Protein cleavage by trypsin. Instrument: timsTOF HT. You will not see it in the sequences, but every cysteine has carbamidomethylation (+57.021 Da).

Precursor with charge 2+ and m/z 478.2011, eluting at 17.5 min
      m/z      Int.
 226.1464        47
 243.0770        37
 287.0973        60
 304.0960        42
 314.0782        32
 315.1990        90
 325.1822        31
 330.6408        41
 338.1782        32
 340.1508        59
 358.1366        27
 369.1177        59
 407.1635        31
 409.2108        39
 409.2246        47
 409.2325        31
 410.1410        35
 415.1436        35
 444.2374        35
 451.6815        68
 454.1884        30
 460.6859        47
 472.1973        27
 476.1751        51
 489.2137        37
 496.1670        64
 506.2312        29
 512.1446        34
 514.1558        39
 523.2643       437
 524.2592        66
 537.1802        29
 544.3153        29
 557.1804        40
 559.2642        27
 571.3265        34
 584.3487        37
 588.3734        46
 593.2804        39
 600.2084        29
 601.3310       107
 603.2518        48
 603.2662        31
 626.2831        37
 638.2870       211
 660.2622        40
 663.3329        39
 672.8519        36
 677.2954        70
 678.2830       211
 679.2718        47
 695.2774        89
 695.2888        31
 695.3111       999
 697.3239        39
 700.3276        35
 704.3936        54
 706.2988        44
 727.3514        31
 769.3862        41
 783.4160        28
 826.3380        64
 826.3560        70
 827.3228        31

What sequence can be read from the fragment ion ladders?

The precursor at m/z 478.2011 with charge 2+ has a neutral mass of 954.388 Da.

The y ions, taken from the C-terminus, build up from water plus a proton (19.018):
y2 338.1782: +319.1604 = a gap that may be R + Y (this step gives no order)
y3 409.2246: +71.0464 = A
y4 523.2643: +114.0397 = N
y5 638.2870: +115.0227 = D
y6 695.3111: +57.0241 = G
y7 826.3560: +131.0449 = M
The last y ion falls 129.04 short of MH+, which corresponds to E

Combined: EMGDNA[319.1604]. These steps give only the mass of each gap.

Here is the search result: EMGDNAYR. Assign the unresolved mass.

YR weighs 319.164, for the gap of 319.1604.
The peptide's calculated mass is 954.387 Da.

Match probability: 99%
Assignments:
* 338.1782 = y2
* 409.2246 = y3
* 523.2643 = y4
* 638.2870 = y5
* 695.3111 = y6
* 826.3560 = y7
* 506.2312 = y4-NH3
* 677.2954 = y6-H2O
* 678.2830 = y6-NH3
* 243.0770 = b2-H2O
* 600.2084 = b6-H2O
* 287.0973 = int(GDN)
* 304.0960 = int(MGD)
* 358.1366 = int(GDNA)